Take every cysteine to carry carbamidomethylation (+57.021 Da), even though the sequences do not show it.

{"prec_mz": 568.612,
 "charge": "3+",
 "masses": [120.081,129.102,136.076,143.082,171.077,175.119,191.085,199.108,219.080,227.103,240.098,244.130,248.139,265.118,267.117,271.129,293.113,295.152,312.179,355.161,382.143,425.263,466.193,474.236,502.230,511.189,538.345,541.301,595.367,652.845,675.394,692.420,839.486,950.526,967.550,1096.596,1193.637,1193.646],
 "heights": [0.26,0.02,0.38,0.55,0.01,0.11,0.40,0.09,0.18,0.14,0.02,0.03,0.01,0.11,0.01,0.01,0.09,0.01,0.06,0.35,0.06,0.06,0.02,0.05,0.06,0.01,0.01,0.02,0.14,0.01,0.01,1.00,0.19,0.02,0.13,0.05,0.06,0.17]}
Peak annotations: 175.119 [y1] | 312.179 [y2] | 425.263 [y3] | 538.345 [y4] | 595.367 [y5] | 692.420 [y6] | 839.486 [y7] | 967.550 [y8] | 1096.596 [y9] | 1193.646 [y10] | 219.080 [b2] | 382.143 [b3] | 511.189 [b4] | 295.152 [y2-NH3] | 675.394 [y6-NH3] | 950.526 [y8-NH3] | 652.845 [y11-H2O++] | 191.085 [a2] | 199.108 [internal-EP-CO] | 227.103 [internal-EP] | 265.118 [internal-YE-CO] | 293.113 [internal-YE] | 355.161 [internal-PEQ] | 502.230 [internal-PEQF] | 120.081 [F immonium] | 136.076 [Y immonium]
Match: SMYEPEQFPGLIHR
Conf.: high, 99%
Also possible: none in contention
Mods: none | Monoisotopic mass: 1702.8137 Da | Order not shown by the fragments: S1-M2

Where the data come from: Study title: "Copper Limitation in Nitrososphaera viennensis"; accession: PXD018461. Organism of origin: Nitrososphaera viennensis EN76. Sample details: strain: EN76; material: cells; treatment: copper limitation (TETA chelator); time: 13 days; extract: TRIzol protein extract. Proteins were subjected to digestion with trypsin. Measured on Q Exactive Plus. Charge deconvolution was applied to those fragments whose charge was readable.